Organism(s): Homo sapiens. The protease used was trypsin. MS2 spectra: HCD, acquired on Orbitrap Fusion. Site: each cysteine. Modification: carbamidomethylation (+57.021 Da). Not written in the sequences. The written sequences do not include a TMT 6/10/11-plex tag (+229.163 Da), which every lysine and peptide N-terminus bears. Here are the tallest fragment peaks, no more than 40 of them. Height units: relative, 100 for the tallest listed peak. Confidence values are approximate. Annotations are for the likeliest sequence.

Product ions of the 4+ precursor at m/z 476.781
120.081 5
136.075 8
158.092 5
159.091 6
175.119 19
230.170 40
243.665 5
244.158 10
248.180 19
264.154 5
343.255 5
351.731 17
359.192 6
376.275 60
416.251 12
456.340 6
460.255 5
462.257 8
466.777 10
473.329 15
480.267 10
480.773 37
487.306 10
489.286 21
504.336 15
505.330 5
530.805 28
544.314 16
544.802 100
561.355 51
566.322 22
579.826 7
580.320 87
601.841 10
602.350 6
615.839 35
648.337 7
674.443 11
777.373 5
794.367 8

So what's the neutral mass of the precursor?
Taking the proton mass 1.00728 off the m/z and then multiplying by 4 gives 1903.095 Da.

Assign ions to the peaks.
376.275 y1 +K, 504.336 y2 +Q, 561.355 y3 +G, 674.443 y4 +L, 351.731 b2++ +KD, 416.251 b3++ +E, 480.773 b4++ +E, 544.802 b5++ +Q, 580.320 b6++ +A, 615.839 b7++ +A, 487.306 y2-NH3, 244.158 y2-NH3++, 230.170 intact tag

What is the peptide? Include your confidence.
KDEEQAALGQK
Estimated confidence: confident

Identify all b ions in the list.
b2, b3, b4, b5, b6 and b7.

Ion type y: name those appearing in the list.
y1, y2, y3 and y4.

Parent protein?
Lysine-rich nucleolar protein 1 (KNOP1, Q1ED39), residues 189 to 199.

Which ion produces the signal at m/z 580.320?
Identity of m/z 580.320: b6++ - the first 6 residues (KDEEQA), charge 2+.